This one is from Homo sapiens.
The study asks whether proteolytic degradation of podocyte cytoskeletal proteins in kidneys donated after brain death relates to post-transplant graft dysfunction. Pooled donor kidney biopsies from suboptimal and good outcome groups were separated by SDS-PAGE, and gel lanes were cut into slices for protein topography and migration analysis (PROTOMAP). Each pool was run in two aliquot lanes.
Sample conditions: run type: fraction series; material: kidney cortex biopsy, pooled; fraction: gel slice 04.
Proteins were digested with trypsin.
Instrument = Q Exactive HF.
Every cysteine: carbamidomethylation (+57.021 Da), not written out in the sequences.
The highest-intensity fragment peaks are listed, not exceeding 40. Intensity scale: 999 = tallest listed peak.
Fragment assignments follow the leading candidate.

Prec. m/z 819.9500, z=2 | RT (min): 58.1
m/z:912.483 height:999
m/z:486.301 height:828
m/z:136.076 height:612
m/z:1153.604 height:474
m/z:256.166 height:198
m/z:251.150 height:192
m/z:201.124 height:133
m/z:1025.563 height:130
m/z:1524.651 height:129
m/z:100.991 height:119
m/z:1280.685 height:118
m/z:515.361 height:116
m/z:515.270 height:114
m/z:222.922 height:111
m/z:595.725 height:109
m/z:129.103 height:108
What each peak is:
486.30 → y4
912.48 → y8
1025.56 → y9 +L
256.17 → b3 +VVG
1153.60 → b12
ID: VVGMVGALPVDDPTLR (confidence 90%)
Modified residues: none | Formula: C72H123N19O22S | Calculated mass: 1637.8811 Da | Matched intensity: 59% | Backbone bonds with an ion: 4 of 15 | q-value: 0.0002 | Protein: N-acetyltransferase 8 (NAT8, Q9UHE5) | Location: 118-133 | Observed mass: 1637.885 Da